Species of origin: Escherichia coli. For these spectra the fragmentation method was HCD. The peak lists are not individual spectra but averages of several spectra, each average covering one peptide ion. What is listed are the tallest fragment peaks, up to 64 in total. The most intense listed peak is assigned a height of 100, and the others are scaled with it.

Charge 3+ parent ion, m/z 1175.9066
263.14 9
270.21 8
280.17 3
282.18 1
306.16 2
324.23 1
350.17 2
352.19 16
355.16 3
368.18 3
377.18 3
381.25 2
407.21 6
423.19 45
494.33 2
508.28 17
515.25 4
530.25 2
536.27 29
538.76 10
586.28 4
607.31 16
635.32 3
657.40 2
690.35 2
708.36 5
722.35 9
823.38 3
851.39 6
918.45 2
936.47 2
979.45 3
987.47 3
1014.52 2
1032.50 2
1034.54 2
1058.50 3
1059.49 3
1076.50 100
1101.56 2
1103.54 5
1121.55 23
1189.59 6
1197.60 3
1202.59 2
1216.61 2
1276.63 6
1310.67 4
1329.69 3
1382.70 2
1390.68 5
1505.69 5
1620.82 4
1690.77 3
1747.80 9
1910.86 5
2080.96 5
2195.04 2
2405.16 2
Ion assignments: 280.17: a_3 | 282.18: int. API | 306.16: y_2 | 324.23: int. PIL | 355.16: int. PQE | 381.25: int. PILG | 407.21: y_3 | 423.19: b_4 | 494.33: int. PILGL | 508.28: a_5 | 530.25: y_9-17(2+) | 536.27: b_5 | 538.76: y_9(2+) | 607.31: b_6 | 635.32: y_5 | 657.40: int. PILGLY | 690.35: b_7-18 | 708.36: b_7 | 722.35: y_6 | 823.38: b_8 | 851.39: y_7 | 918.45: b_9-18 | 936.47: b_9 | 979.45: y_8 | 1058.50: y_9-18 | 1059.49: y_9-17 | 1076.50: y_9 | 1189.59: y_10 | 1202.59: y_22(2+) | 1276.63: y_11 | 1390.68: y_12 | 1505.69: y_13 | 1690.77: y_15 | 1747.80: y_16 | 1910.86: y_17 | 2080.96: y_19
Top candidate: Q[Gln->pyro-Glu]PVDIATDLN[Deamidated]APILGLYGGQDNSIPQESVETMR (very strong)
Modifications: cyclisation to pyroglutamate on Q1 and deamidation on N10
Calculated mass: 3524.6981 Da
Share of listed intensity explained: 75%
Bonds covered: 22 of 32
Protein match: Putative carboxymethylenebutenolidase (ysgA, P56262)
Location: 184-216